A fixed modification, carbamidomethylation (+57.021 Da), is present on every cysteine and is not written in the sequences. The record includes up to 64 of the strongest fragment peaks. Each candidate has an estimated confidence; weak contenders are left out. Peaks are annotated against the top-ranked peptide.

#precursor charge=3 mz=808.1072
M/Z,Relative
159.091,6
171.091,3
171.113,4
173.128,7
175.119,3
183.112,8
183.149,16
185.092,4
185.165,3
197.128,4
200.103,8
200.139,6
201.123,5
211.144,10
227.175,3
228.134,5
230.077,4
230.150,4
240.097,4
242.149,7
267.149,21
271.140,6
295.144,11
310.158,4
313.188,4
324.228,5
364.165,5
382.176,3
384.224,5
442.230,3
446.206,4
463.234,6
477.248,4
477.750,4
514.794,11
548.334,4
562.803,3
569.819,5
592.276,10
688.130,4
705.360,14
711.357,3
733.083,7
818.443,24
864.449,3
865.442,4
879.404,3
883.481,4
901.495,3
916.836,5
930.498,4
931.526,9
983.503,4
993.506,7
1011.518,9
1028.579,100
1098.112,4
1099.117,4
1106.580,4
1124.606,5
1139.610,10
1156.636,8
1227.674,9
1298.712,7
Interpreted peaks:
171.113: internal-GL
173.128: internal-SL-CO
183.112: internal-SL-H2O
183.149: internal-PI-CO
200.103: internal-AQ
201.123: internal-SL
211.144: internal-PI
227.175: internal-IL
242.149: internal-LAG
267.149: a2
271.140: internal-AAQ
295.144: b2
313.188: internal-AGLA
324.228: internal-PIL
364.165: b3-H2O
382.176: b3
384.224: internal-LAAQ
446.206: y4-NH3
463.234: y4
477.248: b4-H2O
514.794: y9²⁺
569.819: y10-H2O²⁺
592.276: y5
705.360: y6
818.443: y7
865.442: b8-H2O
931.526: y8
993.506: b10-H2O
1011.518: b10
1028.579: y9
1106.580: b11-H2O
1124.606: b11
1139.610: y10-NH3
1156.636: y10
1227.674: y11
1298.712: y12
Leading candidate: FFSLSTSLAGLAAQPILLEQGMK
Probability: 99%
Alternative assignments: none close
Modified residues: none
Formula: C111H180N26O32S
Calculated monoisotopic mass: 2421.2978 Da
Precursor mass error: +0.8 ppm
Share of listed intensity explained: 77%
Bonds covered: 12 of 22
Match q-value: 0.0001
Organism: Drosophila melanogaster
Neutral mass: 2421.300 Da

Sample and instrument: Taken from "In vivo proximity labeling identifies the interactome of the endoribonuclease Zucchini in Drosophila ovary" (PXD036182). Species sampled: Drosophila melanogaster. Sample details: material: ovary; genotype: transgenic Zucchini-TurboID; treatment: bait: Zucchini-TurboID; extract: streptavidin-enriched biotinylated peptides. enzyme=trypsin. Spectra were recorded on Orbitrap Eclipse using HCD fragmentation.